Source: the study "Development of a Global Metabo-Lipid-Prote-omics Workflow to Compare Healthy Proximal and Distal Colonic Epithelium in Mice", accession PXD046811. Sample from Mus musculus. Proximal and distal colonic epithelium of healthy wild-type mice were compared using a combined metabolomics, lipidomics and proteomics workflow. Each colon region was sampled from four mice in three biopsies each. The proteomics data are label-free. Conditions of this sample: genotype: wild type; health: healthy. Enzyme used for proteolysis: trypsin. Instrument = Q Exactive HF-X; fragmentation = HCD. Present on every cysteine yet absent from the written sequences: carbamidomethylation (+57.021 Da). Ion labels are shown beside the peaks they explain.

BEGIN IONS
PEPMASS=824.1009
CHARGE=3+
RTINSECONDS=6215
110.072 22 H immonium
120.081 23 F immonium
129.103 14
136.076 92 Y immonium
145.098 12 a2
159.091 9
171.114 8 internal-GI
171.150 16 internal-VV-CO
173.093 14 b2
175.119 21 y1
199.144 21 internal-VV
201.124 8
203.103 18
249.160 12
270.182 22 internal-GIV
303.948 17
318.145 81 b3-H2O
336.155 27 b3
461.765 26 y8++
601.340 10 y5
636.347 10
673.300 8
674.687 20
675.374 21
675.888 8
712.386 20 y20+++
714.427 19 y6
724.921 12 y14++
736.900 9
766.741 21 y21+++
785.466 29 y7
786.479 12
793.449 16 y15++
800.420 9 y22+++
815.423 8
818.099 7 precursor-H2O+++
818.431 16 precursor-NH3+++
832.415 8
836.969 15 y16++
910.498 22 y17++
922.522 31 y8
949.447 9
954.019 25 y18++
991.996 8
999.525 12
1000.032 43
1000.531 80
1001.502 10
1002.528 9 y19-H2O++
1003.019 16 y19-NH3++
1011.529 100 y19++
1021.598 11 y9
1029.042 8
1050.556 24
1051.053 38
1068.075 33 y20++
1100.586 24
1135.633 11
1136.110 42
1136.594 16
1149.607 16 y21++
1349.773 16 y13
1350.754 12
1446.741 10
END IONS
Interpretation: ATYLN[Deamidated]SFSHVGTGIVHAINNVVR (almost certain)
PTMs: deamidation on N5; Monoisotopic mass: 2469.2765 Da; Error: +1.8 ppm; Share of listed intensity explained: 61%; From protein: Collagen alpha-2(VI) chain (Col6a2, Q02788); Measured neutral mass: 2469.281 Da; Order taken from the database: G11-I14, N19-V22